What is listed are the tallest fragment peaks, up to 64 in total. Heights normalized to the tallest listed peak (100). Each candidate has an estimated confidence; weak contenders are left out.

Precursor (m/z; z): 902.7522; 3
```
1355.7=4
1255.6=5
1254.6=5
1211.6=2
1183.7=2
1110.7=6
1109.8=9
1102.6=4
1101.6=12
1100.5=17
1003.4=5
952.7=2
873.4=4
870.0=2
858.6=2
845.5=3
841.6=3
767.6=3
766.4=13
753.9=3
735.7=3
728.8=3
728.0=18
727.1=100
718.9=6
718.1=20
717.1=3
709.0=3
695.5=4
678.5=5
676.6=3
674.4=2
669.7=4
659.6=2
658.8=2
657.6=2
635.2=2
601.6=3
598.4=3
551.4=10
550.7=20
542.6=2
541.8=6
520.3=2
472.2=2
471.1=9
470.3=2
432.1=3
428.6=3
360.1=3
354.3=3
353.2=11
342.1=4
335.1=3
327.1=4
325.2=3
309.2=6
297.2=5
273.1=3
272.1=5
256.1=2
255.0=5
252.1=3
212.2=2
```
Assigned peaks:
272.1,y2
845.5,y7
1003.4,y9
1100.5,y10
550.7,y10^2
1355.7,y13
727.1,y14^2
1109.8,y22^2
360.1,b3
470.3,b9^2
1254.6,b12
718.1,y14-18^2
342.1,b3-18
471.1,b4-18
1101.6,y10 isotope
Likeliest peptide: (carb)-TQSEPAKPGDEAPPGTPGTGENLC(cam)PR (fairly high)
Calculated mass: 2705.2351 Da; Precursor mass error: -0.1 ppm; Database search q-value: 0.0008; Organism: Methylorubrum extorquens; Neutral mass: 2705.235 Da

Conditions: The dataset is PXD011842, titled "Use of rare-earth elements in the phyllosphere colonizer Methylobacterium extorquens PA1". The origin of the sample is Methylorubrum extorquens PA1. Experimental condition: strain: PA1; material: bacterial cells; setting: in planta (Arabidopsis thaliana phyllosphere). Digested with trypsin. Data were collected with HCD fragmentation on Orbitrap Fusion. Fragments were measured at unit resolution, so match them within 0.5 m/z.